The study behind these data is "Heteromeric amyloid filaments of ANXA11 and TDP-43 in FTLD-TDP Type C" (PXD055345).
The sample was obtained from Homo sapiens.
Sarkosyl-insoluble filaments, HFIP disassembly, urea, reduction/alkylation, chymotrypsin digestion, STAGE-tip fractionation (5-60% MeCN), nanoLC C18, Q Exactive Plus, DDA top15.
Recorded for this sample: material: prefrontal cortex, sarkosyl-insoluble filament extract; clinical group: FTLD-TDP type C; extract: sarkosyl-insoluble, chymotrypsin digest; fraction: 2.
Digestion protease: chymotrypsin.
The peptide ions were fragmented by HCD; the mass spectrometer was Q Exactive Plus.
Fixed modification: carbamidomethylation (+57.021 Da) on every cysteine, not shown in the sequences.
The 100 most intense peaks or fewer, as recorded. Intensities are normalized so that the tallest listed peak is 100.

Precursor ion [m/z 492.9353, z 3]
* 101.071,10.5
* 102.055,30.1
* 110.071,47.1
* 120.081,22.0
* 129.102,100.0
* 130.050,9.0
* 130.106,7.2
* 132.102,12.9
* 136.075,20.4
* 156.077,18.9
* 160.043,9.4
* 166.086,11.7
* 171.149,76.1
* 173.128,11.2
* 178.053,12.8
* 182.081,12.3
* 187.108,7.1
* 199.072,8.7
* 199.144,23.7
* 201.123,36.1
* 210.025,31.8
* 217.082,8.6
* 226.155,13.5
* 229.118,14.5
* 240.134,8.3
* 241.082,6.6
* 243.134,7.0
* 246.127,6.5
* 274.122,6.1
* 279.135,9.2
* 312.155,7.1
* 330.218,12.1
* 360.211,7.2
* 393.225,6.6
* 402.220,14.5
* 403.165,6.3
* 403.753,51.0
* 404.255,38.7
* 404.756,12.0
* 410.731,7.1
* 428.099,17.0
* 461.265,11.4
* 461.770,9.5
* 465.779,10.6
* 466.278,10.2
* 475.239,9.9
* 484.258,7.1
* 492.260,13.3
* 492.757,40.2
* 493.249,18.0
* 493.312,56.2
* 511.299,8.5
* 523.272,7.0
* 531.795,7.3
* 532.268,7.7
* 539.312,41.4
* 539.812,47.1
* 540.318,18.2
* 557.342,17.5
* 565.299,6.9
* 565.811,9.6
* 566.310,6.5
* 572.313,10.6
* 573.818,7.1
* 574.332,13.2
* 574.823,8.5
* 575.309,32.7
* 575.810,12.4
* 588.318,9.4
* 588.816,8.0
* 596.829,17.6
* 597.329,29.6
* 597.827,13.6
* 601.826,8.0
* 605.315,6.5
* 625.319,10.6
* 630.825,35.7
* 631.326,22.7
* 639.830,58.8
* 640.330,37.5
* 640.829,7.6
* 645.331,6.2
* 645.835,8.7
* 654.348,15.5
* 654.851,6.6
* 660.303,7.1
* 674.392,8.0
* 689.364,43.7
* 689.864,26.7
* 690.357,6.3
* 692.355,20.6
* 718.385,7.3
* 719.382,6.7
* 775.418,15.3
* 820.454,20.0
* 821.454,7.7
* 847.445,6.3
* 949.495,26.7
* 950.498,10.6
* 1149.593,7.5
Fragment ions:
| m/z | ion |
|---|---|
| 102.055 | imm E |
| 132.102 | y1 |
| 171.149 | a2 |
| 199.144 | b2 |
| 393.225 | b7^2 |
| 402.220 | y7-NH3^2 |
| 410.731 | y7^2 |
| 523.272 | y9-NH3^2 |
| 531.795 | y9^2 |
| 575.309 | y10^2 |
| 575.810 | y10^2+i |
| 630.825 | y11-H2O^2 |
| 631.326 | y11-H2O^2+i |
| 639.830 | y11^2 |
| 640.330 | y11^2+i |
| 640.829 | y11^2+2i |
| 689.364 | y12^2 |
| 689.864 | y12^2+i |
| 692.355 | y6 |
| 820.454 | y7 |
| 821.454 | y7+i |
| 949.495 | y8 |
| 950.498 | y8+i |
| 1149.593 | y10 |
Interpretation: VVESIEKSRESTL [0.99]
Error: +0.6 ppm | Bonds covered: 8 of 12 | Taxon: Homo sapiens | Measured neutral mass: 1475.784 Da | Residues whose order the peaks leave open: S8-T12